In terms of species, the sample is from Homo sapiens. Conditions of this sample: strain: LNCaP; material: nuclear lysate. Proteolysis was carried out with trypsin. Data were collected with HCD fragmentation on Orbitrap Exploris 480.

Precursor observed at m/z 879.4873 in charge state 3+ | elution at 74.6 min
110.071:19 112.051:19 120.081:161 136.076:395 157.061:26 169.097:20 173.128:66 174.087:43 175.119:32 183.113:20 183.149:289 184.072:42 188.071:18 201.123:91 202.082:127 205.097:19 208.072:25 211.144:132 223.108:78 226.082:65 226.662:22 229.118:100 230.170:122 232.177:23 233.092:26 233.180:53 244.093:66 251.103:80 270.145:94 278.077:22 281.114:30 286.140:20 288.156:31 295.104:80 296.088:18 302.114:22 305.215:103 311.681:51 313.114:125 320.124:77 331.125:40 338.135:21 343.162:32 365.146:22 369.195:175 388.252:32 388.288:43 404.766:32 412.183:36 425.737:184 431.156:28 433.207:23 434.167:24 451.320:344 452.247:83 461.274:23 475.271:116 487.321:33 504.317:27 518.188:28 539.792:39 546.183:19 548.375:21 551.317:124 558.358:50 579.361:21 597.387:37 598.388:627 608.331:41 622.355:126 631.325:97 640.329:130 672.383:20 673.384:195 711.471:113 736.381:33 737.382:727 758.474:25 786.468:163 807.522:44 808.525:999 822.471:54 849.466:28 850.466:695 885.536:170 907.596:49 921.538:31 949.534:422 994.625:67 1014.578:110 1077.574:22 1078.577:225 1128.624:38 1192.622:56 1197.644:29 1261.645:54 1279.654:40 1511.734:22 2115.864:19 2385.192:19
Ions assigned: 451.320 = y_1, 598.388 = y_2, 711.471 = y_3, 808.525 = y_4, 404.766 = y_4++, 907.596 = y_5, 994.625 = y_6, 452.247 = b_1, 551.317 = b_2, 622.355 = b_3, 737.382 = b_4, 850.466 = b_5, 949.534 = b_6, 1078.577 = b_7, 1192.622 = b_8, 1279.654 = b_9, 487.321 = b_2-CH4SO, 558.358 = b_3-CH4SO, 673.384 = b_4-CH4SO, 786.468 = b_5-CH4SO, 885.536 = b_6-CH4SO, 1014.578 = b_7-CH4SO, 1128.624 = b_8-CH4SO, 1261.645 = b_9-H2O, 1511.734 = b_11-H2O, 822.471 = a_5, 921.538 = a_6, 173.128 = internal SI-CO, 174.087 = internal NS-CO, 183.113 = internal SI-H2O, 183.149 = internal PI-CO, 184.072 = internal NS-H2O, 201.123 = internal SI, 202.082 = internal NS, 211.144 = internal PI, 223.108 = internal SY-CO, 226.082 = internal EN-H2O, 229.118 = internal DL, 233.092 = internal SY-H2O, 244.093 = internal EN, 251.103 = internal SY, 270.145 = internal SIS-H2O, 286.140 = internal VAD, 288.156 = internal SIS, 313.114 = internal ENS-H2O, 320.124 = internal SYS-H2O, 331.125 = internal ENS, 338.135 = internal SYS, 343.162 = internal VEN, 365.146 = internal NSY, 120.081 = imm F, 136.076 = imm Y, 305.215 = whole tag
ID: [TMTpro]-M[Oxidation]VADLVENSYSISVPIFK[TMTpro], probability 0.99
Monoisotopic mass: 2635.4428 Da | Precursor error: -1.0 ppm | Share of listed intensity explained: 80% | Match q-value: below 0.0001 | Protein match: Vigilin (HDLBP, Q00341) | Position in protein: 573-590 | Taxon: Homo sapiens | Precursor neutral mass: 2635.440 Da